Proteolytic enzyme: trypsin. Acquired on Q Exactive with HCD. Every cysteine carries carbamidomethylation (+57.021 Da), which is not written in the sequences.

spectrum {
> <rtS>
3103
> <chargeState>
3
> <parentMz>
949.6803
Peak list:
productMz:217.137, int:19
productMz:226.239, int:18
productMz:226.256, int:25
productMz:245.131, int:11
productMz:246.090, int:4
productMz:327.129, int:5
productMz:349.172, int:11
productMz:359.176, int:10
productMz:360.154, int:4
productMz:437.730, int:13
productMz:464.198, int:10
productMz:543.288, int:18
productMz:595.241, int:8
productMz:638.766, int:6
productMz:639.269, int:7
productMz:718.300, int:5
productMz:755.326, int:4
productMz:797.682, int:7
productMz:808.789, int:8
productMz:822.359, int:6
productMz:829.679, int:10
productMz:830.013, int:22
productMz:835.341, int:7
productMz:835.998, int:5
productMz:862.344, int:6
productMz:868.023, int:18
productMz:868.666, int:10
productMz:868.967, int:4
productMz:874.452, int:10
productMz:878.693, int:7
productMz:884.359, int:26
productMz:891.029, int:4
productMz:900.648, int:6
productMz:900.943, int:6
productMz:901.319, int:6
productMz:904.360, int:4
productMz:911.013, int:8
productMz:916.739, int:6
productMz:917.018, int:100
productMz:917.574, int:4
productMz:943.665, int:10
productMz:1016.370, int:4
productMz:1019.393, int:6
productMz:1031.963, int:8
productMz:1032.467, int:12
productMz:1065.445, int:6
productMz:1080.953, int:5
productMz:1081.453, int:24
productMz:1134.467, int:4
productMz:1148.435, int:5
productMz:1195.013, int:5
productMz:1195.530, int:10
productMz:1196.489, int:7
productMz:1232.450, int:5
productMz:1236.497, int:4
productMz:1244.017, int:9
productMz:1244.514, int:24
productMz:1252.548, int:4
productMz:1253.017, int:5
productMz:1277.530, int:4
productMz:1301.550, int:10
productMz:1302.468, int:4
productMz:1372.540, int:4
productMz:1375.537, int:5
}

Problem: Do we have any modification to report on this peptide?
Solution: Yes, this peptide carries phosphorylation on S12 and phosphorylation on S15.

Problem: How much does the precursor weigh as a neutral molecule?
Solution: Applying (m/z − 1.00728) × 3 yields 2846.019 Da.

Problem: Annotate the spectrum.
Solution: a2 (217.137); b2 (245.131); y3 (349.172); NLM internal (359.176); b3 (360.154); y4 (464.198); y5 (595.241); b11++ (638.766); b11++ 13C (639.269); b6 (718.300); y7 (822.359); y24+++ (900.648); b8 (904.360); p-H3PO4+++ (917.018); p-H2O+++ (943.665); y19-H3PO4++ (1016.370); b9 (1019.393); y10 (1065.445); y11-H3PO4 (1134.467); b10 (1148.435); y11 (1232.450)

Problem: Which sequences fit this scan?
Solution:
#1 FPDDKDGEDEKS(ph)GDS(ph)GGENLMDSDK 99%